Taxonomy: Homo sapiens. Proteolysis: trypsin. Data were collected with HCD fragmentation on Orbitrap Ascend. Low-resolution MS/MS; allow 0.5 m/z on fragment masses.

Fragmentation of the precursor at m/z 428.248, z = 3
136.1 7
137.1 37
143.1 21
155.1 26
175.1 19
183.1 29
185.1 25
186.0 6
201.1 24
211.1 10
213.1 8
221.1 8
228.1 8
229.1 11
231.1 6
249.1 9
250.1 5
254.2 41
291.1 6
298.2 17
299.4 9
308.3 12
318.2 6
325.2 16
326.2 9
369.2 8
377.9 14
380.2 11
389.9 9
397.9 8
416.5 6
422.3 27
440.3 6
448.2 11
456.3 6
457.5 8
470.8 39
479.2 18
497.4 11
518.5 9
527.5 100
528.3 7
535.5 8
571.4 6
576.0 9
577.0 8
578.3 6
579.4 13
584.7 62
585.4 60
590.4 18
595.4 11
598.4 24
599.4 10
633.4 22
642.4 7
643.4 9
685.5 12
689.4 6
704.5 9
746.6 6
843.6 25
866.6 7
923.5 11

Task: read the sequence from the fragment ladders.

For the precursor at m/z 428.248 in charge state 3+, the neutral mass is 1281.722 Da.

y ions in order from the C-terminus, measured from water plus a proton (19.018):
y(n) 155.1: +136.1 = residues not identified by this step
y(n) 254.2: +99.1 = V
y(n) 369.2: +115.0 = D
y(n) 497.4: +128.2 = K/Q
y(n) 633.4: +136.0 = residues not identified by this step
y(n) 746.6: +113.2 = L/I
y(n) 843.6: +97.0 = P
Gap between the last y ion and the whole peptide (MH+): 439.1 = residues not identified by this step

Reading the b ions from the N-terminus, with a proton (1.007) as the start:
b2 213.1: +212.1 = a gap that could be D + P, or L/I + V
b4 440.3: +227.2 = a gap that could be A + R, or K/Q + V, or L/I + N

Reading, N- to C-terminus: [212.1][227.2]PL[136.0](K/Q)DV[136.1] (unresolved stretches are given as masses). Read L as L or I.

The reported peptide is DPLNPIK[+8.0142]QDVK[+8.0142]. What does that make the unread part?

The gap of 212.1 is DP, calculated 212.080.
The gap of 227.2 is LN, calculated 227.127.
The gap of 136.0 is K[+8.0142], calculated 136.109.
The gap of 136.1 is K[+8.0142], calculated 136.109.
Calculated mass 1281.726 Da; observed 1281.722 Da.

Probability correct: 99%
Identified fragments: 155.1 y(1) | 254.2 y(2) | 369.2 y(3) | 497.4 y(4) | 633.4 y(5) | 746.6 y(6) | 843.6 y(7) | 584.7 y(10)++ | 213.1 b(2) | 440.3 b(4) | 137.1 y(1)-H2O | 298.2 a(3) | 185.1 a(2) or y(3)++ | 308.3 b(3)-H2O or y(5)-H2O++ | 479.2 y(8)++ or y(4)-H2O